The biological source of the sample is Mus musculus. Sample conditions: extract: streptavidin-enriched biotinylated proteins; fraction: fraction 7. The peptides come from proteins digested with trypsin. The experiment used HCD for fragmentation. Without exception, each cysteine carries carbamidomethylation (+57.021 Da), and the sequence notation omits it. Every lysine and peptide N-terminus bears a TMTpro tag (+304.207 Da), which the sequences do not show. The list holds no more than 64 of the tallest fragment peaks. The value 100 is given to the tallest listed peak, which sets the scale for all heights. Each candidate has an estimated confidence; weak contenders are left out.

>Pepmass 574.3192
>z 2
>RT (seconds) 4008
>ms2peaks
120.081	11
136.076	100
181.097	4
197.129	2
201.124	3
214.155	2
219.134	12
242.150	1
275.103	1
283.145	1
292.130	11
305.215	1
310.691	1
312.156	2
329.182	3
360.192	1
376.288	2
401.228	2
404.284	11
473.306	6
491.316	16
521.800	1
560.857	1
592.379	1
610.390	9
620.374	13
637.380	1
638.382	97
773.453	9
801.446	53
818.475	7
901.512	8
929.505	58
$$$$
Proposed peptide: VSFYQLS
Confidence in the match: 98%
Modified residues: only the fixed ones; Calculated monoisotopic mass: 1146.6246 Da; Precursor mass error: -0.6 ppm; Share of listed intensity explained: 94%; Backbone bonds with an ion: 5 of 6; Protein: Sarcoplasmic/endoplasmic reticulum calcium ATPase 2 (Atp2a2, O55143); Residues: 864-870; Taxon: Mus musculus; Specificity: one end was not made by the enzyme; Residues whose order the peaks leave open: L6-S7
Assignments:
120.081 → F immonium
136.076 → Y immonium
201.124 → y2-18
214.155 → internal-QL-28
219.134 → y2
242.150 → internal-QL
292.130 → internal-YQ
305.215 → tag ion
329.182 → y3-18
376.288 → a1
404.284 → b1
473.306 → b2-18
491.316 → b2
610.390 → a3
620.374 → b3-18
638.382 → b3
773.453 → a4
801.446 → b4
901.512 → a5
929.505 → b5